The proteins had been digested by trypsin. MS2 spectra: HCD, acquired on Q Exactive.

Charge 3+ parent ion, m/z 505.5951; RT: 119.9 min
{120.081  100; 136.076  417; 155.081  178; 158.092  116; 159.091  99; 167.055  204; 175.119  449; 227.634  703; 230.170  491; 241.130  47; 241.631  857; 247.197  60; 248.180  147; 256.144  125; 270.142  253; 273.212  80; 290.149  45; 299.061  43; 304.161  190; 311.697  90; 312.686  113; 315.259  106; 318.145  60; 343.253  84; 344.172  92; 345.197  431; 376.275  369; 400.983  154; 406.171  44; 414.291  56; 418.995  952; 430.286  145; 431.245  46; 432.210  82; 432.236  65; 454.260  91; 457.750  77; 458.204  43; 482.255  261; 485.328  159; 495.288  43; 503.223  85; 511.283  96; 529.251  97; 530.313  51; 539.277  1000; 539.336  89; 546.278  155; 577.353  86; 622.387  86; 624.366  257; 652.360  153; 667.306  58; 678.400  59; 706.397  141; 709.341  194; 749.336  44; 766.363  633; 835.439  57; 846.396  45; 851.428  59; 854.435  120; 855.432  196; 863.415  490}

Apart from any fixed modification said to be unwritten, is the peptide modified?
Yes, the following: a TMT 6/10/11-plex tag on the N-terminus.

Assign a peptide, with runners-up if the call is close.
[TMT6plex]-DHGLPGYNAWR (99%)

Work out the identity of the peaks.
136.076 is immonium Y, 155.081 is int(PG), 158.092 is y1-NH3, 159.091 is immonium W, 175.119 is y1, 230.170 is tag ion, 241.631 is b2++, 270.142 is b3++, 318.145 is int(PGY), 344.172 is y2-NH3, 345.197 is b1, 406.171 is int(GYNA), 432.210 is y7++, 432.236 is y3, 454.260 is a2, 482.255 is b2, 503.223 is int(PGYNA), 511.283 is a3, 529.251 is y4-NH3, 539.277 is b3, 546.278 is y4, 624.366 is a4, 652.360 is b4, 709.341 is y5, 749.336 is y6-NH3, 766.363 is y6, 846.396 is y7-NH3, 863.415 is y7

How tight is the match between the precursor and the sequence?
The m/z calculates to 505.5949, so the error is +0.4 ppm.

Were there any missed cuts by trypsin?
None.

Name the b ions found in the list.
b1, b2, b3 and b4.